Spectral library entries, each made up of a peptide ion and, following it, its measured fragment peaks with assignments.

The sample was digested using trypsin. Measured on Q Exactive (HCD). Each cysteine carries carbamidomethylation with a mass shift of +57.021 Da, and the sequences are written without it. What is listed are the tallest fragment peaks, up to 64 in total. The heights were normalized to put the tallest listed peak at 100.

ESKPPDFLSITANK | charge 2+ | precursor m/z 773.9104
- 101.071 <3>
- 102.056 <2> a1
- 104.053 <3>
- 110.071 <6>
- 120.082 <5> immonium F
- 129.093 <2>
- 129.103 <100> y1-H2O
- 130.086 <6> y1-NH3
- 133.621 <2>
- 136.076 <6>
- 143.082 <3>
- 147.113 <11> y1
- 175.120 <5>
- 185.166 <2>
- 213.161 <2>
- 214.119 <6>
- 215.366 <2>
- 216.134 <10> int SK
- 226.120 <5>
- 244.131 <2> y2-NH3
- 246.182 <3>
- 261.156 <7> y2
- 297.156 <2>
- 301.513 <2>
- 309.158 <4>
- 310.140 <2> int PPD
- 327.166 <7> b3-H2O
- 332.195 <5> y3
- 345.179 <3> b3
- 347.135 <2>
- 374.242 <2>
- 424.222 <5> b4-H2O
- 433.242 <7> y4
- 442.232 <3> b4
- 546.327 <2> y5
- 553.305 <2> y10++
- 570.295 <3> int PPDFL
- 601.825 <55> y11++
- 610.854 <4>
- 633.360 <6> y6
- 652.311 <4>
- 653.326 <3>
- 665.875 <3> y12++
- 667.393 <4>
- 702.909 <4>
- 746.447 <4> y7
- 756.410 <6>
- 757.402 <6>
- 764.908 <15> p-H2O++
- 770.410 <5>
- 887.481 <2>
- 893.509 <6> y8
- 894.530 <2>
- 942.493 <3>
- 1019.503 <2>
- 1056.546 <3>
- 1074.564 <5>
- 1088.576 <2> y10-NH3
- 1105.593 <15> y10
- 1184.638 <2> y11-H2O
- 1185.620 <6> y11-NH3
- 1202.643 <54> y11
- 1220.689 <6>
- 1301.717 <2>
Estimated confidence: very high

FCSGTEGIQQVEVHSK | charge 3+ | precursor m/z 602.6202
- 101.072 <28> immonium Q
- 102.055 <11> immonium E
- 110.072 <28> immonium H
- 115.087 <6>
- 120.081 <100> immonium F
- 129.103 <20> y1-H2O
- 130.087 <11> y1-NH3
- 136.076 <5>
- 143.118 <4>
- 147.113 <18> y1
- 165.103 <56>
- 175.119 <17>
- 191.118 <17>
- 200.139 <17> int QV-CO
- 215.273 <6>
- 219.114 <22>
- 225.098 <4> int HS
- 228.134 <4> int QV
- 234.145 <15> y2
- 246.110 <4> int SGT
- 251.151 <4>
- 277.118 <11>
- 290.151 <13>
- 291.080 <6>
- 301.512 <7>
- 304.131 <5>
- 308.106 <18> b2
- 350.681 <4>
- 366.180 <4> int EVH
- 371.205 <27> y3
- 414.164 <10>
- 460.234 <4>
- 468.748 <6> y8-H2O++
- 469.244 <13> y8-NH3++
- 470.275 <14> y4
- 513.315 <11>
- 527.250 <5>
- 538.305 <5>
- 581.299 <5> y5-H2O
- 582.335 <4>
- 593.308 <4>
- 599.320 <27> y5
- 600.316 <13>
- 614.366 <6>
- 698.384 <28> y6
- 706.349 <4>
- 721.263 <11> b7-H2O
- 739.271 <12> b7
- 742.426 <19>
- 743.419 <12>
- 749.878 <5> y14++
- 750.381 <11>
- 809.416 <15> y7-NH3
- 826.448 <22> y7
- 843.470 <18>
- 914.505 <5>
- 920.452 <5>
- 937.479 <22> y8-NH3
- 938.469 <12>
- 954.499 <22> y8
- 976.505 <9>
- 980.538 <4>
- 985.542 <5>
- 1124.602 <13> y10
Estimated confidence: very high

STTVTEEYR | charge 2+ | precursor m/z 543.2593
- 101.071 <2>
- 102.055 <3> immonium E
- 115.087 <7>
- 116.071 <3>
- 129.103 <10>
- 130.087 <9>
- 136.076 <6> immonium Y
- 141.102 <2>
- 143.082 <3>
- 143.118 <26>
- 147.113 <18>
- 161.092 <4> a2
- 169.097 <2>
- 171.076 <2> b2-H2O
- 171.113 <14>
- 173.129 <10>
- 175.119 <2> y1
- 189.087 <3> b2
- 198.124 <7>
- 201.123 <2>
- 226.119 <22>
- 231.098 <2>
- 254.114 <2>
- 258.145 <4>
- 263.106 <2>
- 272.125 <7> b3-H2O
- 276.156 <5>
- 301.114 <2>
- 301.496 <2>
- 338.182 <3> y2
- 340.161 <5>
- 389.241 <9>
- 400.201 <2>
- 409.207 <2>
- 411.199 <3>
- 412.146 <2>
- 414.200 <2>
- 440.214 <5> y7-H2O++
- 449.220 <17> y7++
- 457.733 <100>
- 480.221 <2>
- 493.253 <4>
- 504.268 <5>
- 509.203 <4>
- 526.227 <14>
- 575.307 <6>
- 596.268 <3> y4
- 639.312 <4>
- 672.323 <3>
- 689.347 <32>
- 691.345 <2>
- 697.315 <18> y5
- 751.328 <3>
- 768.355 <5>
- 794.367 <2>
- 796.378 <7> y6
- 799.400 <4>
- 800.382 <14>
- 817.405 <17>
- 828.376 <2>
- 884.348 <5>
- 897.434 <11> y7
- 914.460 <33>
- 985.500 <2>
Estimated confidence: very high

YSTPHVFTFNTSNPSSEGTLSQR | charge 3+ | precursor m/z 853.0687
- 117.942 <3>
- 120.081 <12> immonium F
- 136.076 <16> immonium Y
- 157.097 <7> int PS-CO
- 171.076 <3>
- 175.119 <8> y1
- 185.092 <9> int PS
- 204.087 <2>
- 216.098 <5> int NT
- 223.108 <5> a2
- 235.119 <6> int PH
- 251.102 <5> b2
- 254.113 <5>
- 301.500 <5>
- 303.178 <4> y2
- 334.141 <5> b3-H2O
- 390.210 <15> y3
- 503.293 <11> y4
- 522.263 <6> y10-H2O++
- 531.266 <48> y10++
- 571.266 <3>
- 579.774 <2> y11-NH3++
- 586.262 <6> b5
- 588.294 <4> y11++
- 588.781 <3> b10-H2O++
- 597.783 <3> b10++
- 604.342 <6> y5
- 639.303 <5> b11-H2O++
- 648.310 <6> b11++
- 661.364 <38> y6
- 673.807 <3> y13-NH3++
- 683.325 <3>
- 685.333 <11> b6
- 731.329 <2>
- 739.837 <5> b13-H2O++
- 790.408 <18> y7
- 832.406 <9> b7
- 833.399 <5>
- 835.389 <2>
- 877.441 <34> y8
- 884.433 <2>
- 915.432 <2> b8-H2O
- 933.447 <8> b8
- 946.462 <5> y9-H2O
- 964.471 <31> y9
- 1043.512 <7> y10-H2O
- 1044.502 <8> y10-NH3
- 1061.524 <100> y10
- 1080.513 <9> b9
- 1158.549 <3> y11-NH3
- 1175.565 <18> y11
- 1177.570 <5>
- 1194.559 <11> b10
- 1262.585 <7>
- 1263.606 <5>
- 1295.608 <3> b11
- 1346.610 <2> y13-NH3
- 1364.614 <5>
- 1382.631 <4> b12
- 1478.656 <6>
- 1479.656 <6> b13-NH3
- 1496.684 <14> b13
- 1497.692 <15> b13 iso1
- 1501.830 <2>
Estimated confidence: very high

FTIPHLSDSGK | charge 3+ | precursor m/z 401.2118
- 101.071 <4>
- 103.055 <5>
- 110.072 <9> immonium H
- 120.081 <100> immonium F
- 129.102 <10> y1-H2O
- 130.066 <2>
- 130.087 <5> y1-NH3
- 132.081 <2>
- 136.076 <3>
- 140.071 <3>
- 143.118 <2>
- 144.080 <2>
- 145.097 <8>
- 147.113 <8> y1
- 157.134 <2>
- 159.092 <8>
- 166.061 <6>
- 170.061 <2>
- 173.093 <5>
- 175.119 <5>
- 176.107 <15>
- 185.128 <2>
- 186.092 <2>
- 186.123 <2> y2-H2O
- 187.144 <26> int TI-CO
- 197.129 <2> int TI-H2O
- 199.180 <3>
- 203.102 <4>
- 204.135 <3> y2
- 207.126 <3> int PH-CO
- 215.139 <3> int TI
- 221.128 <10> a2
- 226.119 <2>
- 231.114 <2> b2-H2O
- 235.119 <17> int PH
- 244.167 <2>
- 249.123 <4> b2
- 251.151 <2> int HL
- 260.197 <2>
- 272.176 <2>
- 291.167 <13> y3
- 348.202 <3> int IPH
- 369.252 <2>
- 372.188 <19> y7++
- 377.180 <3>
- 379.209 <5>
- 406.195 <2> y4
- 411.710 <3> y8-H2O++
- 420.715 <37> y8++
- 444.319 <2>
- 453.209 <2> int HLSD
- 477.257 <2> y9++
- 478.276 <5>
- 493.225 <10> y5
- 515.356 <3>
- 536.290 <5>
- 550.262 <5> int PHLSD
- 574.358 <2>
- 577.347 <3>
- 606.310 <20> y6
- 628.439 <4>
- 714.408 <3>
- 743.370 <8> y7
- 840.422 <17> y8
Estimated confidence: very high